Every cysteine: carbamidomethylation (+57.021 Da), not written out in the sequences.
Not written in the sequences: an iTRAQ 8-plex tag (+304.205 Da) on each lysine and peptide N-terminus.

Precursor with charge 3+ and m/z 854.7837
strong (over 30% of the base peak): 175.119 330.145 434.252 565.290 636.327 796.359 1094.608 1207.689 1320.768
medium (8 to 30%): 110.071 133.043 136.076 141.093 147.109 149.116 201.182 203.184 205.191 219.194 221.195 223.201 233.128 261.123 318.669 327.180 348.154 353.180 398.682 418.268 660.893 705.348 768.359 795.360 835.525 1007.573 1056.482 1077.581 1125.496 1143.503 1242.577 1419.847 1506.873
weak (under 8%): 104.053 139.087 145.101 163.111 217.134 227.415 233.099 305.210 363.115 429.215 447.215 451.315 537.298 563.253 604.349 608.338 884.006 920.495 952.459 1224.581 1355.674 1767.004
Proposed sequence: EMACPYSVLISGDIKDR (firm, 99%)
Elemental formula: C97[13C]14H184N28[15N]2O34S2; Theoretical neutral mass: 2561.3443 Da; Mass error: -5.9 ppm; Matched intensity: 72%; Bond coverage: 12 of 16; Precursor neutral mass: 2561.329 Da
Ion assignments: {"y1": 175.12, "y4": 835.53, "y4(2+)": 418.27, "y6": 1007.57, "y7": 1094.61, "y8": 1207.69, "y8(2+)": 604.35, "y9": 1320.77, "y9(2+)": 660.89, "y10": 1419.85, "y11": 1506.87, "y13": 1767.00, "y13(2+)": 884.01, "b1": 434.25, "b2": 565.29, "b3": 636.33, "b4": 796.36, "b6": 1056.48, "b7": 1143.50, "b8": 1242.58, "b9": 1355.67, "y7-NH3": 1077.58, "b7-H2O": 1125.50, "b8-H2O": 1224.58, "a2": 537.30, "a3": 608.34, "PY-CO internal": 233.13, "PY internal": 261.12, "PYS-H2O internal": 330.15, "PYS internal": 348.15, "MAC internal": 363.12, "imm M": 104.05, "imm C(cam)": 133.04, "imm Y": 136.08, "cleaved tag": 305.21}

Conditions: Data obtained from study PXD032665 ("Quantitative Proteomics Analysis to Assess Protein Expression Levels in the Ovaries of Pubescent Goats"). The sample analysed here came from Capra hircus. Conditions of this sample: strain: Anhui white goat; material: ovary; itraq mix: prepubertal and pubertal ovaries. The peptides come from proteins digested with trypsin. Acquisition instrument: Q Exactive HF.